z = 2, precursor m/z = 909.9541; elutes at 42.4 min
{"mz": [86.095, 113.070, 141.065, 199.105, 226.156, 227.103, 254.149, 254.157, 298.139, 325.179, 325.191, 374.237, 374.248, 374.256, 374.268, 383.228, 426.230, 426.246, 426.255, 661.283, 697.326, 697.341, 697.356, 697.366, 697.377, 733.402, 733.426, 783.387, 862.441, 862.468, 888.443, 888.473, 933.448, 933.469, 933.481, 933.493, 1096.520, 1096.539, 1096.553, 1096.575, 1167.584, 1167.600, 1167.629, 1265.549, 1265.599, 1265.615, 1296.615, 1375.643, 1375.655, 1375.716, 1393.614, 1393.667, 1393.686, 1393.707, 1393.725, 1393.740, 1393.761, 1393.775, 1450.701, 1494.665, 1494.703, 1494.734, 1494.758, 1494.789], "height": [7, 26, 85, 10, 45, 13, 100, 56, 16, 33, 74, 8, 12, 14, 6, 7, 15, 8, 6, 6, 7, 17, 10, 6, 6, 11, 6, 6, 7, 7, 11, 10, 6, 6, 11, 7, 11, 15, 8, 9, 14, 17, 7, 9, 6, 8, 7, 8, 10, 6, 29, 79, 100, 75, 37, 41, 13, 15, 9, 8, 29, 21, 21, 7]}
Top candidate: [Carbamyl]-PIATPEAYAEMLDRAK
Conf.: highly likely, 85%
Mods: carbamylation on the N-terminus; Intensity explained: 48%; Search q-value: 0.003; Measured neutral mass: 1817.894 Da
Fragment assignments: y12 = 1393.686; b2 = 254.149; b1 = 141.065; b3 = 325.191; a2 = 226.156; a1 = 113.070; y13 = 1494.734; y12^2 = 697.341; internal PEA = 298.139; b4 = 426.230; y9 = 1096.539; y10 = 1167.584; internal PE = 227.103; y3 = 374.248; y8 = 933.481; y6 = 733.402; y12-18 = 1375.655; y7 = 862.441; Imm-L/I = 86.095; internal IATP = 383.228; y11 = 1296.615; y14^2 = 783.387; internal PEAYAE = 661.283

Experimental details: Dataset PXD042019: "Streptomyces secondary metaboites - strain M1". The sample was sourced from Streptomyces globisporus. For digestion, trypsin was used. Instrument used: TripleTOF 5600.